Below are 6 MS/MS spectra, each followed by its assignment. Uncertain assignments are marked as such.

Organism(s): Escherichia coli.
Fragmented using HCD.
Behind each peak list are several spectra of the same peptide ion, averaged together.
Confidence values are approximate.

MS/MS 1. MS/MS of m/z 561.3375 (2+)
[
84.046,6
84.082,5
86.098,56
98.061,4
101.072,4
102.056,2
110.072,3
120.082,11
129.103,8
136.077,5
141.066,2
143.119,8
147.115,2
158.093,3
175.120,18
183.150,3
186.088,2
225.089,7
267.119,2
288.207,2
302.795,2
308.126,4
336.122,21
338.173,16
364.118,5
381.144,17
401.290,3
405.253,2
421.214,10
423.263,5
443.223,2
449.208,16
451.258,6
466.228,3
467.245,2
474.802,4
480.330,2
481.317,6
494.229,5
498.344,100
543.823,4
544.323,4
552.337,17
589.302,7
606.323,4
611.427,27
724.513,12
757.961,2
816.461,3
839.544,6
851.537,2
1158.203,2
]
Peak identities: 498.34 [y4] | 86.10 [Imm-L/I] | 611.43 [y5] | 175.12 [y1] | 381.14 [b3-NH3] | 552.34 [parent-H2O^2+] | 724.51 [y6] | 839.54 [y7] | 84.05 [Imm-Q-NH3] | 481.32 [y4-NH3] | 494.23 [b4-NH3] | 606.32 [b5-H2O] | 101.07 [Imm-Q] | 816.46 [b7-H2O] | 158.09 [a1] | 401.29 [y3] | 480.33 [y4-H2O] | 288.21 [y2] | 186.09 [b1]
Interpretation: [Carbamidomethyl]-QPDLIPLLR [99%]

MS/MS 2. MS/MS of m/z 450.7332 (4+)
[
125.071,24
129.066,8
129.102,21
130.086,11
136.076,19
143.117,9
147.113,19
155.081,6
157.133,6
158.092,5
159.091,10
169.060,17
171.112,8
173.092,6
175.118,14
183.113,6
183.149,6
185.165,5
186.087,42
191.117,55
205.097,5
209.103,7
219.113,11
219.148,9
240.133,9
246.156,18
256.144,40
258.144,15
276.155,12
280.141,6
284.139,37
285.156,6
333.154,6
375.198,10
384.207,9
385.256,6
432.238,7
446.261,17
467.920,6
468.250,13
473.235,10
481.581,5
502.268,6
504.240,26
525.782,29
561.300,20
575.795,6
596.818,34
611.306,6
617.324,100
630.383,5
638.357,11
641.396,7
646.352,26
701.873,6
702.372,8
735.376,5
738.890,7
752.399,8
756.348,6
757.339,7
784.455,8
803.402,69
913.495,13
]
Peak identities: 129.10 [y1-H2O] | 147.11 [y1] | 446.26 [y4] | 258.14 [y2-H2O] | 276.16 [y2] | 130.09 [y1-NH3] | 129.07 [b1] | 333.15 [b3] | 630.38 [y6]
Interpretation: [Carbamidomethyl]-AFGQVAAHEAMALGIEK [70%]; AFGQVAAHEAM[Carbamidomethyl]ALGIEK [10%]
Localization is not certain.

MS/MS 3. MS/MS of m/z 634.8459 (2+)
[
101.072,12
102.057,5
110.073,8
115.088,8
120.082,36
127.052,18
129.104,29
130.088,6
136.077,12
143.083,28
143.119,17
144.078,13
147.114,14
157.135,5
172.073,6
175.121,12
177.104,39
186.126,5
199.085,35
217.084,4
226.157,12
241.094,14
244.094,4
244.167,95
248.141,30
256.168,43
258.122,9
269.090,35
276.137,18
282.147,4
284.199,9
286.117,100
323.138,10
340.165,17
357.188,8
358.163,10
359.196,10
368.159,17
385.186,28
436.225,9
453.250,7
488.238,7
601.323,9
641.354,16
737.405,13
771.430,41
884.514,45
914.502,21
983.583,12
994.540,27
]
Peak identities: 286.12 [b2] | 244.17 [y2] | 884.51 [y8] | 771.43 [y7] | 269.09 [b2-NH3] | 129.10 [y1-H2O] | 385.19 [b3] | 368.16 [b3-NH3] | 147.11 [y1] | 144.08 [a1] | 226.16 [y2-H2O] | 983.58 [y9] | 359.20 [y3] | 358.16 [int LED] | 284.20 [int IGL] | 601.32 [y5] | 258.12 [a2] | 357.19 [a3] | 488.24 [y4] | 172.07 [b1] | 130.09 [y1-NH3] | 102.06 [Imm-E]
Interpretation: [Carbamidomethyl]-NNVIGLLEDPK [99%]

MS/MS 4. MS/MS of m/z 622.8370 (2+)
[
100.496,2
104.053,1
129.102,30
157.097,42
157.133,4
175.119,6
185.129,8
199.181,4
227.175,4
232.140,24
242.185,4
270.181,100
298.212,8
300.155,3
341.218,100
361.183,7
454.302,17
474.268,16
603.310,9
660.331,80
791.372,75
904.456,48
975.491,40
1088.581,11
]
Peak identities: 341.22 [b3] | 270.18 [b2] | 660.33 [y6] | 791.37 [y7] | 904.46 [y8] | 157.10 [b1] | 975.49 [y9] | 129.10 [a1] | 232.14 [y2] | 454.30 [b4] | 474.27 [y4] | 1088.58 [y10] | 603.31 [y5] | 298.21 [int LAL] | 185.13 [int LA] | 361.18 [y3] | 175.12 [y1] | 242.19 [a2] | 157.13 [int LA-CO] | 300.16 [int GEL] | 104.05 [Imm-M]
Interpretation: [Carbamyl]-LLALMGELEGR [99%]

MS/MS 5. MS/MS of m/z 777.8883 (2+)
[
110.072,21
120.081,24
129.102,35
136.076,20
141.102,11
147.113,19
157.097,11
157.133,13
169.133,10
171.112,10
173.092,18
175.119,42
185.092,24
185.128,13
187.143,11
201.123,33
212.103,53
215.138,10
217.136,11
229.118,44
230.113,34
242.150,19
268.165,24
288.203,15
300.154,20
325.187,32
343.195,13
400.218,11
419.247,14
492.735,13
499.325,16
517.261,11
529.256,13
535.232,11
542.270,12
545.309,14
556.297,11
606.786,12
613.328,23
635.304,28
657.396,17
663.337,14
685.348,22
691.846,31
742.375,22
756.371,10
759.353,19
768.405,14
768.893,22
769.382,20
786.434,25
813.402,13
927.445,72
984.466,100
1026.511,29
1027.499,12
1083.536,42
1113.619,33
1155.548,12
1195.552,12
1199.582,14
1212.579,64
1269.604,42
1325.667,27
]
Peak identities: 927.45 [y8] | 1212.58 [y11] | 212.10 [b2-H2O] | 229.12 [int EV] | 175.12 [y1] | 129.10 [int VG-CO] | 230.11 [b2] | 201.12 [int EV-CO] | 325.19 [b3-H2O] | 1026.51 [y9] | 1325.67 [y12] | 768.89 [parent-H2O^2+] | 742.38 [y13^2+] | 685.35 [b7] | 110.07 [Imm-H] | 769.38 [parent-NH3^2+] | 300.15 [int LGE] | 288.20 [y2] | 419.25 [y3] | 663.34 [y12^2+] | 529.26 [b5] | 343.20 [b3] | 606.79 [y11^2+] | 1155.55 [y10] | 1195.55 [y11-NH3] | 1027.50 [y9 isotope] | 157.10 [int VG] | 400.22 [b4] | 556.30 [y4] | 756.37 [y6] | 171.11 [int LG]
Interpretation: AT[Carbamidomethyl]LGEVGNAEHMLR [99%]

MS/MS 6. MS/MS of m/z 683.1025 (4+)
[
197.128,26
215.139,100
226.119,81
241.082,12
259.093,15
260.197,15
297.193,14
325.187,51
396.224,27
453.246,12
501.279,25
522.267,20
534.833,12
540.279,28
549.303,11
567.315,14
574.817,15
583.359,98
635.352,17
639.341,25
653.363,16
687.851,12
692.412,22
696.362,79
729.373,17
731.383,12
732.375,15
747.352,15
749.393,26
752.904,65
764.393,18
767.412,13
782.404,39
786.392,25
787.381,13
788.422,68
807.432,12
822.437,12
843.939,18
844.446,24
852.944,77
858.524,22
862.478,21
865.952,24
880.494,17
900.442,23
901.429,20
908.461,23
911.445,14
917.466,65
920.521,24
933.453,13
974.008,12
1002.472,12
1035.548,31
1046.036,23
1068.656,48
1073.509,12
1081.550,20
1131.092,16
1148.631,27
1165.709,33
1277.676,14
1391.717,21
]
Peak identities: 215.14 [a2] | 696.36 [b7] | 852.94 [y14^2+] | 788.42 [y13^2+] | 752.90 [y12^2+] | 917.47 [y15^2+] | 1035.55 [y8] | 1148.63 [y9] | 639.34 [b6] | 920.52 [y7] | 844.45 [y14-H2O^2+ isotope] | 1046.04 [y18^2+] | 908.46 [y15-H2O^2+] | 692.41 [y5] | 1391.72 [y11] | 1081.55 [y19^2+] | 843.94 [y14-H2O^2+] | 1131.09 [y20^2+] | 574.82 [y9^2+] | 259.09 [int EE] | 260.20 [y2] | 1277.68 [y10] | 687.85 [y11-NH3^2+] | 974.01 [y16^2+] | 807.43 [y6] | 241.08 [int EE-H2O]
Interpretation: EIPQ[Deamidated]VAGSLEEALNELDLDREFLK [99%]